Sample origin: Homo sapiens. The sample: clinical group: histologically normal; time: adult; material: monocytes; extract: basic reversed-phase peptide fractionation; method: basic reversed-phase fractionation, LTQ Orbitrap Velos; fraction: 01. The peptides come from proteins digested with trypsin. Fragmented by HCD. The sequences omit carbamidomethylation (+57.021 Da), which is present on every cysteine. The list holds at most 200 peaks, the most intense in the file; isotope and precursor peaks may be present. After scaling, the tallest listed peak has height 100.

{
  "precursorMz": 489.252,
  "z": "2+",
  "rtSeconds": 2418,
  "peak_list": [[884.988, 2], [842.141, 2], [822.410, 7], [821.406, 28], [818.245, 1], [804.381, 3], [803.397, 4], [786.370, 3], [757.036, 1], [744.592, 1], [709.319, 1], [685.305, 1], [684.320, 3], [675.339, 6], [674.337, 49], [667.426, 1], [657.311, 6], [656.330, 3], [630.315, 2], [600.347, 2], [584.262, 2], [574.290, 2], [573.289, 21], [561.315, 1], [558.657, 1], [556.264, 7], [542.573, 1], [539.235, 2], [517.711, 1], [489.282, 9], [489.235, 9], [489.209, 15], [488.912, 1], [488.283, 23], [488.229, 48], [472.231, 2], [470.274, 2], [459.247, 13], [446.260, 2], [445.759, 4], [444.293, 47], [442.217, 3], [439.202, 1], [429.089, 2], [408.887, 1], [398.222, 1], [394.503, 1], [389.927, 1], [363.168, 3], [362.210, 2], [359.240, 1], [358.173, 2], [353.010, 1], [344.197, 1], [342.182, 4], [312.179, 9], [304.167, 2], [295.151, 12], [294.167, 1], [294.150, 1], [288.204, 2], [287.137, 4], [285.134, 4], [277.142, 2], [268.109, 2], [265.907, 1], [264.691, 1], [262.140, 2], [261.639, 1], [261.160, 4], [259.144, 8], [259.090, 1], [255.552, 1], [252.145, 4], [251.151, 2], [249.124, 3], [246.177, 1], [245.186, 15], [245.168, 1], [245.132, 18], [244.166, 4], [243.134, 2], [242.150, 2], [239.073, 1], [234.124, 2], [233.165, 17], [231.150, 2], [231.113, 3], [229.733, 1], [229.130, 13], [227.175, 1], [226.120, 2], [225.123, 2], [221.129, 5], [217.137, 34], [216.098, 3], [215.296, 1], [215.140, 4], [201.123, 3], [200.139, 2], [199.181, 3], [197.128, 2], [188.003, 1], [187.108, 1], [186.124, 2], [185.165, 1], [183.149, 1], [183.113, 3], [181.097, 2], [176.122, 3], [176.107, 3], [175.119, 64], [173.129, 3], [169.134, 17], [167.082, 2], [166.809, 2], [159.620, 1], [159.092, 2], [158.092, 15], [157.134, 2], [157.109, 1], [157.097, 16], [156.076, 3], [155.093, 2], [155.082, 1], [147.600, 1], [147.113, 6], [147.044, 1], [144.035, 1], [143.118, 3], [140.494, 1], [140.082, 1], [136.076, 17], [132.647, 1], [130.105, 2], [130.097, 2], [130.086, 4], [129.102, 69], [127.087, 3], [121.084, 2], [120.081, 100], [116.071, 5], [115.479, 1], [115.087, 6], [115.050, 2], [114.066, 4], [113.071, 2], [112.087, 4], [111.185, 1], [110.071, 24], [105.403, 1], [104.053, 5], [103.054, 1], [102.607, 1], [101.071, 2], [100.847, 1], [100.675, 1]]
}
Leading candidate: (carb)-IFTNFHR (confidence 65%); or (carb)-LFTNFHR (confidence 30%)
Precursor neutral mass: 976.489 Da
What each peak is for the leading candidate: 175.119 [y1], 312.179 [y2], 459.247 [y3], 573.289 [y4], 674.337 [y5], 821.406 [y6], 157.097 [b1], 304.167 [b2], 157.109 [y1-H2O], 158.092 [y1-NH3], 294.167 [y2-H2O], 295.151 [y2-NH3], 442.217 [y3-NH3], 556.264 [y4-NH3], 656.330 [y5-H2O], 657.311 [y5-NH3], 804.381 [y6-NH3], 129.102 [a1], 216.098 [int(TN)], 221.129 [int(FT-CO)], 231.113 [int(FT-H2O)], 249.124 [int(FT)], 285.134 [int(FH)], 363.168 [int(FTN)], 110.071 [Imm-H], 112.087 [Imm-R-NH3], 120.081 [Imm-F], 121.084 [Imm-F M+1], 130.105 [a1 M+1], 176.122 [y1 M+1], 574.290 [y4 M+1], 675.339 [y5 M+1], 822.410 [y6 M+1]